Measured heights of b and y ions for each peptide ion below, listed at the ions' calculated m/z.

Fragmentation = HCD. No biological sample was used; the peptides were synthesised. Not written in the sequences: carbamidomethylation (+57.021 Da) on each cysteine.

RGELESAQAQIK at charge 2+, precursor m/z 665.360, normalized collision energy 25
147.11 38 y1
260.20 37 y2
372.19 9 b7^2
388.26 6 y3
436.22 20 b8^2
459.29 9 y4
471.74 43 b9^2
535.76 29 b10^2
585.30 20 b5
672.33 9 b6
743.37 22 b7
745.42 7 y7
871.43 51 b8
942.46 45 b9
1070.52 100 b10
1183.61 51 b11

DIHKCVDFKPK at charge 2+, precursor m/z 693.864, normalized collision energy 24
244.17 100 y2
366.18 32 b3
372.26 6 y3
494.27 24 b4
519.33 50 y4
572.28 18 b9^2
579.81 71 y9^2
620.81 8 b10^2
634.36 6 y5
636.35 38 y10^2
654.30 6 b5
733.42 6 y6
753.37 9 b6
868.40 55 b7
893.45 37 y7
1015.47 15 b8
1021.55 33 y8
1143.56 70 b9

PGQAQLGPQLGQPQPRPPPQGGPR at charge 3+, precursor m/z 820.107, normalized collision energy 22
175.12 2 y1
272.17 4 y2
283.14 16 b3
354.18 14 b4
482.24 19 b5
595.32 37 b6
642.35 15 y12^2
652.34 11 b7
734.89 22 y14^2
791.43 6 y15^2
805.43 7 y8
827.44 3 b16^2
903.99 41 y17^2
932.50 100 y18^2
989.04 39 y19^2
990.54 5 b10
1053.07 14 y20^2
1088.59 14 y21^2
1175.62 5 b12

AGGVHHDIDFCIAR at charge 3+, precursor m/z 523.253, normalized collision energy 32
129.07 18 b2
175.12 24 y1
180.12 1 y3^2
186.09 9 b3
246.16 28 y2
260.14 7 y4^2
280.14 2 b6^2
285.16 2 b4
333.67 10 y5^2
337.65 34 b7^2
359.24 54 y3
394.20 9 b8^2
422.21 11 b5
451.71 66 b9^2
519.27 100 y4
525.24 6 b10^2
559.27 10 b6
573.77 30 y9^2
605.26 3 b11^2
642.30 40 y10^2
666.34 86 y5
674.30 53 b7
691.84 4 y11^2
720.35 20 y12^2
748.86 65 y13^2
781.37 86 y6
787.38 8 b8
894.45 17 y7
902.41 37 b9
1009.48 29 y8
1049.48 9 b10
1146.54 24 y9
1209.51 1 b11
1322.59 1 b12

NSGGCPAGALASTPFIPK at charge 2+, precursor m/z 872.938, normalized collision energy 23
147.11 1 y1
202.08 6 b2
244.17 100 y2
259.10 3 b3
316.13 11 b4
357.25 7 y3
476.16 57 b5
504.32 1 y4
573.21 2 b6
601.37 35 y5
635.36 20 y13^2
644.25 13 b7
701.27 4 b8
702.42 11 y6
715.38 13 y14^2
743.89 4 y15^2
772.30 7 b9
772.40 10 y16^2
789.45 20 y7
815.92 11 y17^2
860.49 28 y8
885.39 13 b10
956.43 10 b11
973.57 25 y9
1043.46 4 b12
1044.61 9 y10
1101.63 26 y11
1144.51 12 b13
1172.67 5 y12
1269.72 86 y13
1388.63 3 b15
1429.75 4 y14
1486.77 1 y15
1501.71 22 b16
1543.79 1 y16

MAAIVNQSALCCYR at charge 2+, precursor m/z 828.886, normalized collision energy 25
175.12 7 y1
203.08 10 b2
274.12 62 b3
338.18 8 y2
387.21 46 b4
486.27 23 b5
498.21 16 y3
586.25 3 y9^2
600.32 8 b6
635.79 3 y10^2
658.24 43 y4
692.33 11 y11^2
727.85 11 y12^2
728.38 13 b7
771.33 30 y5
815.41 3 b8
842.36 33 y6
886.45 7 b9
929.40 60 y7
999.53 3 b10
1057.46 31 y8
1171.50 100 y9
1270.57 85 y10
1383.65 7 y11
1454.69 3 y12

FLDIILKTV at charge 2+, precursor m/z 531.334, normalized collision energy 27
118.09 6 y1
219.13 21 y2
261.16 54 b2
343.74 1 y6^2
347.23 30 y3
376.19 62 b3
401.26 1 y7^2
422.27 1 b7^2
457.80 2 y8^2
460.31 29 y4
472.79 2 b8^2
489.27 23 b4
573.40 40 y5
602.35 15 b5
686.48 22 y6
715.44 8 b6
801.51 100 y7
843.53 3 b7
914.59 11 y8
944.58 8 b8

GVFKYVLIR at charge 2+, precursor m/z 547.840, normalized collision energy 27
157.10 8 b2
175.12 12 y1
288.20 5 y2
304.17 7 b3
396.26 21 y6^2
401.29 11 y3
432.26 4 b4
460.78 1 b8^2
469.79 72 y7^2
500.36 28 y4
519.33 5 y8^2
595.32 8 b5
663.42 100 y5
694.39 4 b6
791.51 29 y6
807.48 4 b7
920.56 3 b8
938.58 22 y7